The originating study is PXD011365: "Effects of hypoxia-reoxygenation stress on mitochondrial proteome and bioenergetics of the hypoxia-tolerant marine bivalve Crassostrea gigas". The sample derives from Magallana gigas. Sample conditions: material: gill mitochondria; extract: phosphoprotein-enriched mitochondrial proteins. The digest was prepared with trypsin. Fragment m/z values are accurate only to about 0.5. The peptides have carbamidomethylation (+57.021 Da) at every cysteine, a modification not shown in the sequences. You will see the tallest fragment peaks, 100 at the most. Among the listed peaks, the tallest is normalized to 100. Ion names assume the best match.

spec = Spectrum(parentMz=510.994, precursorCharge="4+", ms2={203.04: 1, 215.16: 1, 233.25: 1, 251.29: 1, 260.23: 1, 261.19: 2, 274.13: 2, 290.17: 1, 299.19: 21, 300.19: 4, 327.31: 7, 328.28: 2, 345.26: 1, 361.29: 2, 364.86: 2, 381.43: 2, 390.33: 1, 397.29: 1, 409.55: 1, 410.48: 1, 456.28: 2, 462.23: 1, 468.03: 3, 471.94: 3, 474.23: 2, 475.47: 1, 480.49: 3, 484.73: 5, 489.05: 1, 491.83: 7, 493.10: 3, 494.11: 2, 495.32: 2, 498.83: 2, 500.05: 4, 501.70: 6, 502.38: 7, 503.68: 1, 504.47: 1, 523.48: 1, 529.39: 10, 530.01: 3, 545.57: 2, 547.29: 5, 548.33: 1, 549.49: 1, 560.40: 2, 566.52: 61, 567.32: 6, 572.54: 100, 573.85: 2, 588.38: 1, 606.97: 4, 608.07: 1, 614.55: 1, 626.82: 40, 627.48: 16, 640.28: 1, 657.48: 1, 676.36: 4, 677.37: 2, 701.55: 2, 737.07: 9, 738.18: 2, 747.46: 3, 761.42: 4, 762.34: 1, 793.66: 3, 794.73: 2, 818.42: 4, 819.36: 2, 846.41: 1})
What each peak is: 701.55 is y11^2+ | 737.07 is y12^2+ +A | 572.54 is y14^3+ +EI | 626.82 is y15^3+ +Y | 327.31 is b2 +YY | 456.28 is b3 +E | 566.52 is y14-H2O^3+ | 299.19 is a2 | 529.39 is y8^2+ or y13^3+
Peptide candidates:
1) YYEIASEKDFFEESKR | high, 99%
Modifications: none
Monoisotopic mass: 2039.9476 Da
Matched intensity: 61%
Bond coverage: 5 of 15
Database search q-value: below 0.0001
Neutral mass: 2039.947 Da
Residues whose order the peaks leave open: S6-R16